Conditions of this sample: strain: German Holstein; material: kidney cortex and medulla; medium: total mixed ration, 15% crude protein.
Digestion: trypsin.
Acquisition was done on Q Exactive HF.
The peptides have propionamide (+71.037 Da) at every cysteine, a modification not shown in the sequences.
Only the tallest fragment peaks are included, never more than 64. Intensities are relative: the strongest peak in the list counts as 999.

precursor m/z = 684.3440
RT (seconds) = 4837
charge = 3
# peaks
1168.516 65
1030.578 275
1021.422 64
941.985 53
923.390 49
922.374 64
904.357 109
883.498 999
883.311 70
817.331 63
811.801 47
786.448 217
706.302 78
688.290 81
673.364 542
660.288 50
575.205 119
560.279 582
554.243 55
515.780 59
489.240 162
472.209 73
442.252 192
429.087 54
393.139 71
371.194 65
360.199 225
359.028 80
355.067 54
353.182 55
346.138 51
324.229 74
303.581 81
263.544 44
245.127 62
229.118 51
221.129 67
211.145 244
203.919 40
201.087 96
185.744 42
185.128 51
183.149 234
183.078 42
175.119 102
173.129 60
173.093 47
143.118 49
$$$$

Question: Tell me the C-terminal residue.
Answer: Arginine, written R.

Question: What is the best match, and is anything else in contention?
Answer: {"EAYGDGLESVFPLIAEGQR": 0.99}

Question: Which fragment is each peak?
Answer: 175.119 y1+, 360.199 y3+, 489.240 y4+, 245.127 y4++, 560.279 y5+, 673.364 y6+, 786.448 y7+, 883.498 y8+, 442.252 y8++, 1030.578 y9+, 515.780 y9++, 201.087 b2+, 706.302 b7+, 922.374 b9+, 1168.516 b11+, 472.209 y4-NH3+, 183.078 b2-H2O+, 346.138 b3-H2O+, 575.205 b6-H2O+, 688.290 b7-H2O+, 817.331 b8-H2O+, 904.357 b9-H2O+, 173.093 a2+, 183.149 int(PL-CO), 185.128 int(IA), 211.145 int(PL), 324.229 int(PLI), 371.194 int(IAEG), 393.139 int(YGDG)

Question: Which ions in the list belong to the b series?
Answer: b2, b7, b9 and b11.

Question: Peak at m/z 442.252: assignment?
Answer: m/z 442.252 is assigned as y8++, that is, the last 8 residues (PLIAEGQR), charge 2+.

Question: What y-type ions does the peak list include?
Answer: y1, y3, y4, y5, y6, y7, y8 and y9.

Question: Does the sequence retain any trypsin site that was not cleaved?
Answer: It has none.